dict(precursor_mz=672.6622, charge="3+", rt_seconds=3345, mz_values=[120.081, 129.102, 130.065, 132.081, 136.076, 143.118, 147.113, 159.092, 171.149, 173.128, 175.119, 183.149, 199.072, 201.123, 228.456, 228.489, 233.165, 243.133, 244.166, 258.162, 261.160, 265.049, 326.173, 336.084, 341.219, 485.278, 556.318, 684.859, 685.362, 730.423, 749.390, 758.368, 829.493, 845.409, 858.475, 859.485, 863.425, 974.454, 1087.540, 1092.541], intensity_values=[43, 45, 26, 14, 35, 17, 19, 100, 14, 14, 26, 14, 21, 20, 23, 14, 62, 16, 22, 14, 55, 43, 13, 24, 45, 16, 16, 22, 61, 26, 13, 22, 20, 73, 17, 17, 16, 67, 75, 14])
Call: C[Dioxidation]EALAGAPLDNAPKEYPPK [low, 40%] / something unlisted [low, 60%]
Fragment annotation: 129.102 = y1-H2O; 136.076 = imm Y; 147.113 = y1; 244.166 = y2; 265.049 = b2; 336.084 = b3; 341.219 = y3; 684.859 = y12^2; 858.475 = y7; 859.485 = y7 iso1

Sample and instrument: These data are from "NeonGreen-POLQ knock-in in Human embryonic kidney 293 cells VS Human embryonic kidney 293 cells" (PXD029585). Organism(s): Homo sapiens. Conditions of this sample: strain: HEK-293T; material: nuclear extract; extract: mNeonGreen-Trap immunoprecipitation. Digest: trypsin. Acquired on Orbitrap Exploris 480 with HCD.